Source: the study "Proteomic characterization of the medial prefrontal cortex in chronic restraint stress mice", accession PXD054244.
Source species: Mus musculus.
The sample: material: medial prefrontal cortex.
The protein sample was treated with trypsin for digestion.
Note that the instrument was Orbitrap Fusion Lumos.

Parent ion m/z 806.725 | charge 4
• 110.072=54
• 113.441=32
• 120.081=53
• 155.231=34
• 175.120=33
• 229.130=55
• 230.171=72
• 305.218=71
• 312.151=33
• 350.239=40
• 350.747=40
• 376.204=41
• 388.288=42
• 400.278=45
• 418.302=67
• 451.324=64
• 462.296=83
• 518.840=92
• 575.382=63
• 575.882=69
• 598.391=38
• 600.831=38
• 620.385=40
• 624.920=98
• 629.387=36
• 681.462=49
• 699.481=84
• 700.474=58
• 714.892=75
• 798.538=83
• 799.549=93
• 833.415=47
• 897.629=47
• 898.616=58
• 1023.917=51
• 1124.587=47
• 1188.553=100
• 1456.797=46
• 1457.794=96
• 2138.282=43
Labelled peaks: 175.120: y1 +R, 833.415: y6, 1188.553: y9 +PEE, 462.296: b3^2 +(tmtpro)-K(tmtpro)GE, 518.840: b4^2 +L, 575.382: b5^2 +L, 624.920: b6^2 +V, 681.462: b7^2 +I, 229.130: y2-17, 305.218: tag ion, 575.882: b5^2 13C
Proposed peptide: (tmtpro)-K(tmtpro)GELLVIIEK(tmtpro)PEEQWWSAR
Match confidence: very likely, 90%
Lower-ranked matches: -
Modified residues: a TMTpro tag on the N-terminus, a TMTpro tag on K1 and a TMTpro tag on K10
Formula: C131[13C]21H242N30[15N]6O39
Theoretical neutral mass: 3222.8587 Da
Intensity explained: 33%
Protein's organism: Mus musculus
Precursor neutral mass: 3222.871 Da
Order taken from the database: K1-E3, I8-K10, P11-E13, Q14-A18